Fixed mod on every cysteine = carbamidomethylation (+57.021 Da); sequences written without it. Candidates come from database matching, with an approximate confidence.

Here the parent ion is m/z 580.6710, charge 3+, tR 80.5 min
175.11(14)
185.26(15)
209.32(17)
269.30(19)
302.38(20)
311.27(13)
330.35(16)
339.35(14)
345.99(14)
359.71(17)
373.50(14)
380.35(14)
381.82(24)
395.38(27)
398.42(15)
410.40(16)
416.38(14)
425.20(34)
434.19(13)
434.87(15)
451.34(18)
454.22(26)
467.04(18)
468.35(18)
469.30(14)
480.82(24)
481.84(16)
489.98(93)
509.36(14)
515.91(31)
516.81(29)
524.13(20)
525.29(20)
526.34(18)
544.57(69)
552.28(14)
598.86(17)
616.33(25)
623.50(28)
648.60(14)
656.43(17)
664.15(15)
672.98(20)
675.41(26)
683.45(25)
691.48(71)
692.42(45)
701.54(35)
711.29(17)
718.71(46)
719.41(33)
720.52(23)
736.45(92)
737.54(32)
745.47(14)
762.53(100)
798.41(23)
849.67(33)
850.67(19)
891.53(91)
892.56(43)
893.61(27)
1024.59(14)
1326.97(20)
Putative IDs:
#1 QLRPGALLEAFFHLK 99%
Modifications: none
Monoisotopic mass: 1738.9883 Da
Bonds covered: 7 of 14
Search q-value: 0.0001
Neutral mass: 1738.991 Da
Fragment assignments: y6+ = 762.53 | b9++ = 489.98 | b7+ = 736.45 | y7+ = 891.53 | y5+ = 691.48 | y4+ = 544.57 | y7+ iso1 = 892.56 | b8++ = 425.20 | b8+ = 849.67 | b7+ iso1 = 737.54 | b6+ or y11++ = 623.50 | y6++ = 381.82 | b10++ = 525.29 | b8+ iso1 = 850.67 | b11++ = 598.86 | b3+ = 398.42 | y6-NH3+ = 745.47 | b3-H2O+ or y3-NH3+ = 380.35 | b8-H2O++ or y11+++ = 416.38 | b5+ = 552.28

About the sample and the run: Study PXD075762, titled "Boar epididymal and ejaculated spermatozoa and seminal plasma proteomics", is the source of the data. Sample source (organism): Sus scrofa domesticus. Proteins were digested with trypsin. The mass spectrometer used was LTQ Orbitrap Velos, with CID as the fragmentation method. Fragment tolerance: 0.5 m/z.